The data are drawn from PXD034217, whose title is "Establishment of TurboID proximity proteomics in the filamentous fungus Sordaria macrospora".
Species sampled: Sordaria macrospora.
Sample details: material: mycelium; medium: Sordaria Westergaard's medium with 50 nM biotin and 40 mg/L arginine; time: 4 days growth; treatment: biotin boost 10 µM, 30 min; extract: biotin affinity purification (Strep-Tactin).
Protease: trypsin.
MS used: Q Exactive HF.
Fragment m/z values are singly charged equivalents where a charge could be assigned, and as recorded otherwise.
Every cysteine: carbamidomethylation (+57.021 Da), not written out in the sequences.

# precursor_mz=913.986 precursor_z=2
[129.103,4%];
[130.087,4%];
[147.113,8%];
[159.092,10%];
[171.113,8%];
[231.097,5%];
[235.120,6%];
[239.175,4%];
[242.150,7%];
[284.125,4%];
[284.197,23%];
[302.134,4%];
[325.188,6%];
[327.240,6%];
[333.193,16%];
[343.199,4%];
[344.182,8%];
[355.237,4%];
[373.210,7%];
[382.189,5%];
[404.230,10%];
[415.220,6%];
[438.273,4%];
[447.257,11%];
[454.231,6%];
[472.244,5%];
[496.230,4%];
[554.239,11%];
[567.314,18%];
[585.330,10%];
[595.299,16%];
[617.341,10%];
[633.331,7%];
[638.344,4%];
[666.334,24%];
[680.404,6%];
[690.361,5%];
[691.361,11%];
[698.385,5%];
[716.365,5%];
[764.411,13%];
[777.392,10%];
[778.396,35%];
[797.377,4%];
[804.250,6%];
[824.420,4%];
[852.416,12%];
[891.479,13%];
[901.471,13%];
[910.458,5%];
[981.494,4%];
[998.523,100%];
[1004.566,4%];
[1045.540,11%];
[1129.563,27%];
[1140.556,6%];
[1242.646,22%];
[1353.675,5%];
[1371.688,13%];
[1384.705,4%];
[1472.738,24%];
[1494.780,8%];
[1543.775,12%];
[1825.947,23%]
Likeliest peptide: LGLATELMPHFNVAWK
Confidence: 99%
Modifications: none | Molecular formula: C86H131N21O21S | Share of listed intensity explained: 68% | Cleavages seen: 13 of 15 | Precursor neutral mass: 1825.957 Da
Peak labels: y1-H2O at 129.10 | y1-NH3 at 130.09 | y1 at 147.11 | immonium W at 159.09 | b2 at 171.11 | internal TE at 231.10 | internal PH at 235.12 | internal GLA at 242.15 | internal ATE-H2O at 284.13 | b3 at 284.20 | internal ATE at 302.13 | a4 at 327.24 | y2 at 333.19 | internal GLAT at 343.20 | internal TEL at 344.18 | b4 at 355.24 | internal PHF at 382.19 | y3 at 404.23 | internal LATE at 415.22 | b5-H2O at 438.27 | internal PHFN at 496.23 | b6-H2O at 567.31 | b6 at 585.33 | internal PHFNV at 595.30 | y5 at 617.34 | internal PHFNVA at 666.33 | b7-H2O at 680.40 | y6 at 764.41 | y7 at 901.47 | y8-NH3 at 981.49 | y8 at 998.52 | y9 at 1129.56 | y10 at 1242.65 | y11-H2O at 1353.68 | y11 at 1371.69 | y12 at 1472.74 | b14 at 1494.78 | y13 at 1543.78